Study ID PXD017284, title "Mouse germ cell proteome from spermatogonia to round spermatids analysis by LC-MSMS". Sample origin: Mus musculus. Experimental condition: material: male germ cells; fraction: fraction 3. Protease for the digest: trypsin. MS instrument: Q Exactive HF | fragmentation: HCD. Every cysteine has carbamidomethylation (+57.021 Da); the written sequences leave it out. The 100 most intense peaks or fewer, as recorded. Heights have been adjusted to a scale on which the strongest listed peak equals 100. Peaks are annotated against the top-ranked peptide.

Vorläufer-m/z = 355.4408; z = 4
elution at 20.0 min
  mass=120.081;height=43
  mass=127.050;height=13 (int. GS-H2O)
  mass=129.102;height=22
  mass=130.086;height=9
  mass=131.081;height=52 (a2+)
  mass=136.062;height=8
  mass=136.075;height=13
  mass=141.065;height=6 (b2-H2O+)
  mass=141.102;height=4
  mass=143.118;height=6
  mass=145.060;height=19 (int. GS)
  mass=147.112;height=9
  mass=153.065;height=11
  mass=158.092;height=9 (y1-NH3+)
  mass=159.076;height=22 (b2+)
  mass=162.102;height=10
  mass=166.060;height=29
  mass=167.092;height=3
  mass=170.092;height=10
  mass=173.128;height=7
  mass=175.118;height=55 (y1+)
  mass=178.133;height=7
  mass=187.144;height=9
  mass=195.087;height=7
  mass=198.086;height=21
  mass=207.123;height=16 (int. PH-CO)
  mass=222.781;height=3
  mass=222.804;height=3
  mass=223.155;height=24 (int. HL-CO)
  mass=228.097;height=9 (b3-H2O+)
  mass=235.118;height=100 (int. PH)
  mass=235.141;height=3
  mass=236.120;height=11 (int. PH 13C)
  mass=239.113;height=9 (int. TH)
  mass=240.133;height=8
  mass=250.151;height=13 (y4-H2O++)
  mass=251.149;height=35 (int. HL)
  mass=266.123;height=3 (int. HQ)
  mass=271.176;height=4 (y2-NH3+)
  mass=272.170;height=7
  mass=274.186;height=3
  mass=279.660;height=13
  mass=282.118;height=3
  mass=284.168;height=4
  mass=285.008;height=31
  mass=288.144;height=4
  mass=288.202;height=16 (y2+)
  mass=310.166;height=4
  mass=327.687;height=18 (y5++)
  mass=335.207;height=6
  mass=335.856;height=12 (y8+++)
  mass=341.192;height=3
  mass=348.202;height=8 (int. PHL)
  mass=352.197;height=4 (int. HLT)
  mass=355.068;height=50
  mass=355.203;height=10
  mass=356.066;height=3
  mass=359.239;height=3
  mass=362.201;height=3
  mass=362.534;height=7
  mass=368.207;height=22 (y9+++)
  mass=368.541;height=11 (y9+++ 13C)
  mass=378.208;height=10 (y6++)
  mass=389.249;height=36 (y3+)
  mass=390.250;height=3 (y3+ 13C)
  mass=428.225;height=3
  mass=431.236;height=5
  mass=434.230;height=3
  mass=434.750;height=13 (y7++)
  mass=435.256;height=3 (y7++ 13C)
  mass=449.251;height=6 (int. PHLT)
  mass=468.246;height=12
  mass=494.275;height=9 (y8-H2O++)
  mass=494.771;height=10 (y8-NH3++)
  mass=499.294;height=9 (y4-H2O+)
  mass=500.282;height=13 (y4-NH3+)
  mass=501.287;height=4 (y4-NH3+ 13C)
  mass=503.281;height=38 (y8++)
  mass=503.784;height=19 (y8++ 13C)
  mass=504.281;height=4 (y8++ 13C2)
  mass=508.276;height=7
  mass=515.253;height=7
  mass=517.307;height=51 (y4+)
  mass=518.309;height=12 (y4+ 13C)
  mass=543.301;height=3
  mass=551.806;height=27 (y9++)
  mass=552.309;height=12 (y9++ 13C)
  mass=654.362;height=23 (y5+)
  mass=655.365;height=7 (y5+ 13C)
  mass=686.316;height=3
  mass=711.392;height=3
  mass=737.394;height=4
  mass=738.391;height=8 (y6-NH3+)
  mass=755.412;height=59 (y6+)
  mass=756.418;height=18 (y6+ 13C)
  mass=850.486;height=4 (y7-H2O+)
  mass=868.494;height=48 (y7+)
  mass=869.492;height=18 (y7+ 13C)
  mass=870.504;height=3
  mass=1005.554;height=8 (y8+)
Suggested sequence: TGSAPHLTHQTLR
P(correct): 0.99
Not ruled out: n/a
Modified residues: none | Molecular formula: C60H99N21O19 | Calculated mass: 1417.7426 Da | Precursor error: -6.0 ppm | Share of listed intensity explained: 68% | From protein: Queuine tRNA-ribosyltransferase accessory subunit 2 (Qtrt2, B8ZXI1) | Residues: 39-51 | Residues the ladder does not order: T1-G2, S3-A4